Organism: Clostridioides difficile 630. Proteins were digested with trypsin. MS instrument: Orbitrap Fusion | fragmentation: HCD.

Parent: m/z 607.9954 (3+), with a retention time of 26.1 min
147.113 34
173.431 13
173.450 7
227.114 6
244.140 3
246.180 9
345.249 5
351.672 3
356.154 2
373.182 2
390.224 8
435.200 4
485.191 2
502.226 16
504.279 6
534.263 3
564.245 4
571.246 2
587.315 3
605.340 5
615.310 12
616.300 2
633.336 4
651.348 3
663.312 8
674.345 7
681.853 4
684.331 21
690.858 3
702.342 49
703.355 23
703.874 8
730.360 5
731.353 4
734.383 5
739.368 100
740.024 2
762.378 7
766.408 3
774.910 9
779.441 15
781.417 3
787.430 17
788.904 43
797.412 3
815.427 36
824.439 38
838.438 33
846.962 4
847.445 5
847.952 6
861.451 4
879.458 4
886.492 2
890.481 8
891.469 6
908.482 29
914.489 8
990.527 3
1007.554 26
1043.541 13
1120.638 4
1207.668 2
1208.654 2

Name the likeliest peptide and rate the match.
SREELSIVEYRDVVK (0.99)

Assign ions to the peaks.
147.113 y1
227.114 b2-NH3
244.140 b2
246.180 y2
345.249 y3
351.672 b6++
356.154 b3-NH3
373.182 b3
390.224 y6++
435.200 int(YRD)
502.226 b4
504.279 y8++
534.263 int(YRDV)
564.245 int(EYRD)
587.315 a5
615.310 b5
674.345 a6
681.853 b11++
684.331 b6-H2O
702.342 b6
730.360 b12-H2O++
739.368 b12++
779.441 y6
787.430 a7
788.904 b13++
797.412 b7-H2O
815.427 b7
838.438 b14++
890.481 y7-H2O
908.482 y7
914.489 b8
990.527 y8-NH3
1007.554 y8
1043.541 b9
1120.638 y9
1207.668 y10